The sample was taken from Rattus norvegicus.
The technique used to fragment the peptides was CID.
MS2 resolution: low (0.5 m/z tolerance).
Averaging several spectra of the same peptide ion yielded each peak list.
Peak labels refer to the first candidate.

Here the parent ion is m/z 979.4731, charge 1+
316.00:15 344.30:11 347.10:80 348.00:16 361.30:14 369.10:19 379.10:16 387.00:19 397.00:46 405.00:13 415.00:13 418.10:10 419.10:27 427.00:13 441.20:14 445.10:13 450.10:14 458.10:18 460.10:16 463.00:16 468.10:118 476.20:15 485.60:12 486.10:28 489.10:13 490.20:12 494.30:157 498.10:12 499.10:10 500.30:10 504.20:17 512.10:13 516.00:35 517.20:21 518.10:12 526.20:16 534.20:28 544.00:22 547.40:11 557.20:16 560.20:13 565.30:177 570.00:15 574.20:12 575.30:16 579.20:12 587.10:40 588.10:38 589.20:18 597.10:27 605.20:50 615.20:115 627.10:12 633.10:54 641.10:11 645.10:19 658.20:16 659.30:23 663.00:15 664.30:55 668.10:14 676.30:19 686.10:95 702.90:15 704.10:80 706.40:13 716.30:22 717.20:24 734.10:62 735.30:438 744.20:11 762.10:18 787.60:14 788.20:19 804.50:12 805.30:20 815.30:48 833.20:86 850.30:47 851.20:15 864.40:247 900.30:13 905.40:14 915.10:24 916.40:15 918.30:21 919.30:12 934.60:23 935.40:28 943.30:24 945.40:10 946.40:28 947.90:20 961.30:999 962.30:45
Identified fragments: 347.10 y3 +AEK, 494.30 y4 +F, 565.30 y5 +A, 735.30 y7 +AV, 704.10 b7, 833.20 b8 +E, 468.10 b5-H2O, 615.20 b6-H2O, 686.10 b7-H2O, 961.30 precursor-H2O
Ranking:
#1 EDAVAFAEK - almost certain
Elemental formula: C43H66N10O16
Calculated monoisotopic mass: 978.4658 Da
Share of listed intensity explained: 54%
Source protein: NADH dehydrogenase [ubiquinone] iron-sulfur protein 4, mitochondrial (Ndufs4, Q5XIF3)
Species: Rattus norvegicus
Stretches of unproven order: E1-D2, A3-V4